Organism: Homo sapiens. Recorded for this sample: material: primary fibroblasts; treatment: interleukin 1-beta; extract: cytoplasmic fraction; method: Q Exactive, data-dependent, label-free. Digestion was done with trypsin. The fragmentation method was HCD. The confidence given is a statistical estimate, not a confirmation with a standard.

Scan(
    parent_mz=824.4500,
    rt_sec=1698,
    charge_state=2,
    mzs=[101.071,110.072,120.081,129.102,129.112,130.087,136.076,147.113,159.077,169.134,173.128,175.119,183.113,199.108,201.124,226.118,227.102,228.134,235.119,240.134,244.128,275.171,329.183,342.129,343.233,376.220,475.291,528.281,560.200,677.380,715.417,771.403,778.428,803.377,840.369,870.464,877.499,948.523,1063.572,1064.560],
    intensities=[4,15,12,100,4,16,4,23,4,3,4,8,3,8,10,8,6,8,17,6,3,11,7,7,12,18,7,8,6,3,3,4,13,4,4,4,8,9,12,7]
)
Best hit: GAVTGAKDAVTTTVTGAK
Match confidence: 99%
PTMs: none
Calculated mass: 1646.8839 Da
Mass error: +0.9 ppm
Bond coverage: 11 of 17
Taxon: Homo sapiens
Ions assigned: 129.10 is y1-18, 147.11 is y1, 376.22 is y4, 130.09 is y1-17, 778.43 is y8, 1063.57 is y11, 275.17 is y3, 201.12 is y2-17, 948.52 is y10, 528.28 is b12-17^2, 877.50 is y9, 228.13 is b3, 475.29 is y5, 329.18 is b4, 101.07 is a2, 771.40 is b9, 870.46 is b10, 677.38 is y7